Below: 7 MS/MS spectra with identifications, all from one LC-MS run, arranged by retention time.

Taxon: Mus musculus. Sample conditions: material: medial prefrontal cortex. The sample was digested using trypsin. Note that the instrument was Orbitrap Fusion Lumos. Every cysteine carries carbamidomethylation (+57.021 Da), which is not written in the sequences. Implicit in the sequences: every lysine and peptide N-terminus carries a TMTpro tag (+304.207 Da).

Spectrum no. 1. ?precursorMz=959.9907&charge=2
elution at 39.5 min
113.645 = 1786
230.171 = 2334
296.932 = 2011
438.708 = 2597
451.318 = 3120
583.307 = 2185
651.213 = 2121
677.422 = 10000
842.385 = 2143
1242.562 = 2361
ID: YDSDGVWDPEK - 90%
PTMs: only the fixed ones; Chemical formula: C74[13C]14H129N15[15N]4O28; Bonds covered: 4 of 10; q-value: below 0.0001
Labelled peaks: 451.318 [y1] | 583.307 [b2] | 677.422 [y3] | 842.385 [b5] | 1242.562 [b8]

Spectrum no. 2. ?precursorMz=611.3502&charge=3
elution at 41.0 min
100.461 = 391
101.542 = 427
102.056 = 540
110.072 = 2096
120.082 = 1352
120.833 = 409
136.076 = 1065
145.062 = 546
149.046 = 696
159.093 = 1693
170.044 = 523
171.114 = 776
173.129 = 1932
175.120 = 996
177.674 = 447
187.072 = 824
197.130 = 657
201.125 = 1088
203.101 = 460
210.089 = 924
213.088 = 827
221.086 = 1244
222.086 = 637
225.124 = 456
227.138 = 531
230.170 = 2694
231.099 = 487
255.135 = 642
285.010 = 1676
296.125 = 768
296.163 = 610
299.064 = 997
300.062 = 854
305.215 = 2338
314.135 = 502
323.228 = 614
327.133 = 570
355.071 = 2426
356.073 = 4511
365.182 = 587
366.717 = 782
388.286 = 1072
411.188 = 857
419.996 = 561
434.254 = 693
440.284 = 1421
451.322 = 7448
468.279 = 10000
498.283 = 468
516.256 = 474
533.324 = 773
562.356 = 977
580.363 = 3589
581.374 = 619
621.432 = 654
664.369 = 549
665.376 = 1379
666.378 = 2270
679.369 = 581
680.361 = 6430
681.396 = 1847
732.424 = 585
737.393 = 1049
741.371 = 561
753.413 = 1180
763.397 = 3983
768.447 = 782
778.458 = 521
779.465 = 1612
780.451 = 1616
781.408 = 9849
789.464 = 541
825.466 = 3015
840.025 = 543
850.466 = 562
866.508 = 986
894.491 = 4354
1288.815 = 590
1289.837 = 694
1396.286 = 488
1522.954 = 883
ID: YPDTLLGSTEK - 99%
PTMs: only the fixed ones; Chemical formula: C70[13C]14H136N14[15N]4O26; Bonds covered: 8 of 10; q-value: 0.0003
Labelled peaks: 102.056 [imm. E] | 136.076 [imm. Y] | 145.062 [int. GS] | 171.114 [int. LG] | 203.101 [int. TE-CO] | 213.088 [int. PD] | 231.099 [int. TE] | 296.125 [int. PDT-H2O] | 305.215 [intact tag] | 314.135 [int. PDT] | 440.284 [a1] | 451.322 [y1] | 468.279 [b1] | 562.356 [y2-H2O] | 580.363 [y2] | 680.361 [b3] | 753.413 [a4] | 763.397 [b4-H2O] | 768.447 [y4] | 781.408 [b4] | 825.466 [y5] | 894.491 [b5]

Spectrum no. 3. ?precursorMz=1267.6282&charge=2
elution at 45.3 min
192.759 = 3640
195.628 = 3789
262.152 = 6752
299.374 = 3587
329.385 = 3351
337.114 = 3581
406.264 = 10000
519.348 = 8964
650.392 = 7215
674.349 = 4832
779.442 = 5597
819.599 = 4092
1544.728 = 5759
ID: TLMEPDQYSLGSYAPVSESR - 90%
PTMs: only the fixed ones; Chemical formula: C104[13C]7H173N25[15N]2O38S; Bonds covered: 5 of 19; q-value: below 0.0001
Labelled peaks: 262.152 [y2] | 406.264 [b1] | 519.348 [b2] | 650.392 [b3] | 674.349 [y6]

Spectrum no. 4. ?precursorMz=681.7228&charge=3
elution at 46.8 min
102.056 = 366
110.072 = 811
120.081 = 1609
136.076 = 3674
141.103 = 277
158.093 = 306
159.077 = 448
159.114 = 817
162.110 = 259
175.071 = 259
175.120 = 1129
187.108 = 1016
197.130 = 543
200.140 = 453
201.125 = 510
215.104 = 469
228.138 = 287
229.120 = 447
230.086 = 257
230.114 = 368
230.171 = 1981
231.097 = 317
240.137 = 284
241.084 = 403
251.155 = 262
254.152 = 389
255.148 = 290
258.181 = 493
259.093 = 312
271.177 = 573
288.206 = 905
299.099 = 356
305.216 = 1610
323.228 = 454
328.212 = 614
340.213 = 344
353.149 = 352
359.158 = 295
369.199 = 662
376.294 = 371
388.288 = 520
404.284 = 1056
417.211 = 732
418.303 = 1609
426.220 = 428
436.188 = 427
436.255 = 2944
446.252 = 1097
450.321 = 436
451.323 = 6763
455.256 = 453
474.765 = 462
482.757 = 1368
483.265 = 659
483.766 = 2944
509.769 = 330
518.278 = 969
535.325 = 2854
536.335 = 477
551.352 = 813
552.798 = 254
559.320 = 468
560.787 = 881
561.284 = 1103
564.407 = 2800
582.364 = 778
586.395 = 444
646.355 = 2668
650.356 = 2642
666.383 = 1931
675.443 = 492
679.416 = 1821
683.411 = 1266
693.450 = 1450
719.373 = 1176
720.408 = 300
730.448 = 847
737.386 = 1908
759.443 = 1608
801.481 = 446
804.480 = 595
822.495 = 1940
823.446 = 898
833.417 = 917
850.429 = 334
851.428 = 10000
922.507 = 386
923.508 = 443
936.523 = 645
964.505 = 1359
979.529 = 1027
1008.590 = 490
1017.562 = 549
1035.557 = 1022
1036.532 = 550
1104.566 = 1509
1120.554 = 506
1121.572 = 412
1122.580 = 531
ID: LPASGATDISFPMK - 99%
PTMs: only the fixed ones; Chemical formula: C80[13C]14H153N17[15N]4O26S; Bonds covered: 8 of 13; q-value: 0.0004
Labelled peaks: 120.081 [imm. F] | 305.216 [intact tag] | 340.213 [y3²⁺] | 418.303 [b1] | 451.323 [y1] | 582.364 [y2] | 586.395 [b3] | 679.416 [y3] | 730.448 [b5] | 801.481 [b6] | 1008.590 [y6-H2O] | 1017.562 [b8]

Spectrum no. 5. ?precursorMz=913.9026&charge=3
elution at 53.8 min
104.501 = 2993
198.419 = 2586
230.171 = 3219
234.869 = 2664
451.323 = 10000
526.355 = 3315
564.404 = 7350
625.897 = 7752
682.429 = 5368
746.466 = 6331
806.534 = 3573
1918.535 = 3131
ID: KISNAQLQTELVEILK - 90%
PTMs: only the fixed ones; Chemical formula: C105[13C]21H218N24[15N]6O35; Bonds covered: 7 of 15; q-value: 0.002
Labelled peaks: 451.323 [y1] | 526.355 [b4²⁺] | 564.404 [y2] | 625.897 [b6²⁺] | 682.429 [b7²⁺] | 746.466 [b8²⁺] | 806.534 [y4]

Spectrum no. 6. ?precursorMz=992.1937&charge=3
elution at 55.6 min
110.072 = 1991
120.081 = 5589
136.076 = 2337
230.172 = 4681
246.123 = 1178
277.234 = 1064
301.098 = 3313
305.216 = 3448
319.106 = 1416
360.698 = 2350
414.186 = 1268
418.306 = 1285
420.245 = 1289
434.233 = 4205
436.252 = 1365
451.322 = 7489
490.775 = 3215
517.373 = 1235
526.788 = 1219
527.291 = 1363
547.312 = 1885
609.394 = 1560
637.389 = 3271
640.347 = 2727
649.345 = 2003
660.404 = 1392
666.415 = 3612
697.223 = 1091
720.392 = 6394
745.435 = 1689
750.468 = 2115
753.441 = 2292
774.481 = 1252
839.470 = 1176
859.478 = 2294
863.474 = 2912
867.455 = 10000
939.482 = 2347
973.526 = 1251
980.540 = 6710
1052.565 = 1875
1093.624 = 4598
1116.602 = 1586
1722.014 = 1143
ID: SAGEAFIICGTLYVTNGYSGGTK - 90%
PTMs: only the fixed ones; Chemical formula: C120[13C]14H210N28[15N]4O41S; Bonds covered: 10 of 22; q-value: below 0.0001
Labelled peaks: 120.081 [imm. F] | 136.076 [imm. Y] | 301.098 [int. CGT-H2O] | 305.216 [intact tag] | 319.106 [int. CGT] | 451.322 [y1] | 609.394 [y3] | 649.345 [b4] | 666.415 [y4] | 720.392 [b5] | 753.441 [y5] | 867.455 [b6] | 973.526 [y7] | 980.540 [b7] | 1093.624 [b8]

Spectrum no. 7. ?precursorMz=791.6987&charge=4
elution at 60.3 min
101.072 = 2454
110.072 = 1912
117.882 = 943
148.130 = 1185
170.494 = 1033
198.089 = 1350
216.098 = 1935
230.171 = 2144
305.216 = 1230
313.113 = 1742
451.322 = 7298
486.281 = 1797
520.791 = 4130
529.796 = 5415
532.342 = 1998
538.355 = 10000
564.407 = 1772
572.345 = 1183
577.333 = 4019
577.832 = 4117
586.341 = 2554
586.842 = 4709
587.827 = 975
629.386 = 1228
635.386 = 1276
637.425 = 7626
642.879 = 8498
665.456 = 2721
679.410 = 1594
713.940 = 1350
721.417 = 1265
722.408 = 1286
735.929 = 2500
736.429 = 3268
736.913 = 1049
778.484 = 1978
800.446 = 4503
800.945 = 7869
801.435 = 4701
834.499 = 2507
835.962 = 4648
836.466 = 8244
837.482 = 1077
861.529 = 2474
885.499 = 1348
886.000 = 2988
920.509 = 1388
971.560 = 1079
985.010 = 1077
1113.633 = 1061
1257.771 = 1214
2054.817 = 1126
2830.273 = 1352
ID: ELSSLHSLLWEAVSQLDQSVVSK - 99%
PTMs: only the fixed ones; Chemical formula: C129[13C]14H233N31[15N]4O44; Bonds covered: 13 of 22; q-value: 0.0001
Labelled peaks: 101.072 [imm. Q] | 110.072 [imm. H] | 198.089 [int. SQ-H2O] | 216.098 [int. SQ] | 305.216 [intact tag] | 451.322 [y1] | 486.281 [b6²⁺] | 520.791 [b7-H2O²⁺] | 529.796 [b7²⁺] | 538.355 [y2] | 577.333 [b8-H2O²⁺] | 577.832 [b8-H2O²⁺+i] | 586.341 [b8²⁺] | 637.425 [y3] | 642.879 [b9²⁺] | 721.417 [b4] | 735.929 [b10²⁺] | 736.429 [b10²⁺+i] | 800.446 [b11²⁺] | 800.945 [b11²⁺+i] | 834.499 [b5] | 835.962 [b12²⁺] | 836.466 [b12²⁺+i] | 885.499 [b13²⁺] | 971.560 [b6]